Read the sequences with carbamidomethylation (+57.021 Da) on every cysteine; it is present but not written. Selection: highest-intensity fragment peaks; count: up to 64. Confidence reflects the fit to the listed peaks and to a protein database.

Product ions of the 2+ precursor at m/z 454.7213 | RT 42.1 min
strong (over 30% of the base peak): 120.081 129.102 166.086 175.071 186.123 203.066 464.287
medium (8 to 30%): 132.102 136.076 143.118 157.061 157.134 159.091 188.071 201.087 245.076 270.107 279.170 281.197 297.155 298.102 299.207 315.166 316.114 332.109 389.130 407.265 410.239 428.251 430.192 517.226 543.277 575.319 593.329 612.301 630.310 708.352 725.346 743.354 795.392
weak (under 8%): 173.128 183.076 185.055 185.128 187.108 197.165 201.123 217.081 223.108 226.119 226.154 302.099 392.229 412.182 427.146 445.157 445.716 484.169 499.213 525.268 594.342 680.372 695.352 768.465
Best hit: [Acetyl]-ASDEGKLF
Conf.: firm, 99%
Elemental formula: C40H61N9O15
Calculated mass: 907.4287 Da
Error: -0.7 ppm
Explained intensity: 48%
Bonds covered: 7 of 7
Source protein: Cold-inducible RNA-binding protein (CIRBP, Q14011)
Residues: 2-9
Neutral mass: 907.428 Da
Fragment annotation:
ion	m/z
y1 +F	166.086
y2 +L	279.170
y3 +K	407.265
y4 +G	464.287
y5 +E	593.329
y6 +D	708.352
y7 +S	795.392
b2 +[Acetyl]-AS	201.087
b3 +D	316.114
b4 +E	445.157
b7 +GKL	743.354
y5-18	575.319
b2-18	183.076
b3-18	298.102
b4-18	427.146
b5-18	484.169
b7-18	725.346
prec-18^2	445.716
internal-EGK-18	297.155
internal-GKL	299.207
internal-DEG	302.099
internal-EGK	315.166
internal-SDE	332.109
internal-SDEG	389.130
internal-EGKL	428.251
internal-DEGK	430.192
imm. F	120.081

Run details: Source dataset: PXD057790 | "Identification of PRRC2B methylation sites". The analysed material came from Homo sapiens. The sample: strain: HEK 293T; extract: chymotrypsin digest. Digest: chymotrypsin. Peptides were fragmented with HCD and the spectra were recorded on Q Exactive.